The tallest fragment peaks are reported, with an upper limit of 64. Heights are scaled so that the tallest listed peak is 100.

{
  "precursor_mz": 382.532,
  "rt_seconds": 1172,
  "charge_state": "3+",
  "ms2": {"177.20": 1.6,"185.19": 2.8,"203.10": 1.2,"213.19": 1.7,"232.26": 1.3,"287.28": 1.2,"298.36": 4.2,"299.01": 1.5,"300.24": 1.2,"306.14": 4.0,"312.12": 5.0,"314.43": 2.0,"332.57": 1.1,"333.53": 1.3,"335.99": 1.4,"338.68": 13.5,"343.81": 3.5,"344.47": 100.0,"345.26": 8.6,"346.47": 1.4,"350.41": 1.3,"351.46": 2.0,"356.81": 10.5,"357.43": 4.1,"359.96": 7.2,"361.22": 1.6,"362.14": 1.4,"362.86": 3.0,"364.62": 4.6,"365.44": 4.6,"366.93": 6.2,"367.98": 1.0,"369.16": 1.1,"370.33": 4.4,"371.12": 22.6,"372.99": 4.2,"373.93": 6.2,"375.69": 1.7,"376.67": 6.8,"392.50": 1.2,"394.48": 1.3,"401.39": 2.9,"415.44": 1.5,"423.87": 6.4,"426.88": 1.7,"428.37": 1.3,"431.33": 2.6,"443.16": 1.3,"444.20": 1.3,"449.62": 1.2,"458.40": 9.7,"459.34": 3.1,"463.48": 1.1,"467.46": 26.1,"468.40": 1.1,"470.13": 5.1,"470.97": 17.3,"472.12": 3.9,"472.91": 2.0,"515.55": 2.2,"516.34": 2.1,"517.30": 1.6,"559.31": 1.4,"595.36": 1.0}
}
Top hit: DPSNHHLLGR
How sure: firm, 99%
Lower-ranked matches: nothing close
Elemental formula: C48H76N18O15 | Matched intensity: 46% | Bonds covered: 6 of 9 | Neutral mass: 1144.574 Da
Annotated peaks: 185.19: a2; 298.36: y5²⁺; 344.47: y9³⁺ or b6²⁺; 366.93: y6²⁺; 401.39: b7²⁺; 423.87: y7²⁺; 458.40: y4; 459.34: y4 isotope; 467.46: y8²⁺

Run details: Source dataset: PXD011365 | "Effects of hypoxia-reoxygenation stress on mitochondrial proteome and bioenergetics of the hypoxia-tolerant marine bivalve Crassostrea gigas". In terms of species, the sample is from Magallana gigas. Experimental condition: material: gill mitochondria; extract: phosphoprotein-enriched mitochondrial proteins. The protease used was trypsin. Fragment ions were generated by CID. Fragment masses are of low resolution, good to about 0.5 m/z.